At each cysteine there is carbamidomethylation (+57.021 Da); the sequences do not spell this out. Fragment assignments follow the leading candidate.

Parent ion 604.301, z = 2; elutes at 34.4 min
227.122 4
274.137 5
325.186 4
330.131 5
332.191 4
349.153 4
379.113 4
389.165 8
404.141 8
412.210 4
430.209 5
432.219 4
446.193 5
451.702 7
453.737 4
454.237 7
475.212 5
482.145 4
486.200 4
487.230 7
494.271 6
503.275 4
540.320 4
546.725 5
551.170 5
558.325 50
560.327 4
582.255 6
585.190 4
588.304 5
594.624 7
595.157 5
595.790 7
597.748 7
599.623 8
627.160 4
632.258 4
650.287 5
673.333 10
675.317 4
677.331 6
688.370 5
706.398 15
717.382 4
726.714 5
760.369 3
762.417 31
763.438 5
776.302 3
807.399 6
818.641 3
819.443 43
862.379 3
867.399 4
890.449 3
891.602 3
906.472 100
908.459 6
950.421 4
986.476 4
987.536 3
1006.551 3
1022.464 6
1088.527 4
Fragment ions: y5 = 558.325, y7 +GF = 762.417, y8 +G = 819.443, y9 +S = 906.472, y9++ = 453.737, y10++ +V = 503.275, b4 = 389.165, b5 +G = 446.193, b7 +GF = 650.287, y5-H2O = 540.320, y6-NH3 = 688.370, y10-H2O = 987.536, y10-H2O++ = 494.271, b7-H2O = 632.258, a3 = 274.137, precursor-NH3++ = 595.790, internal PQV = 325.186, internal SGGF = 349.153, internal GFPQ = 430.209
ID: SDVSGGFPQVSK (probable, 90%)
Monoisotopic mass: 1206.5881 Da | Bonds covered: 5 of 11 | Source protein: Hypothetical lipoprotein (Fjoh_1407, A5FK33) | Order taken from the database: S1-D2, G6-F7, P8-K12

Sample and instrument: Source organism: Flavobacterium johnsoniae. Sample conditions: medium: CYE medium. Enzymatic digestion was performed using trypsin. The mass spectrometer was timsTOF Pro.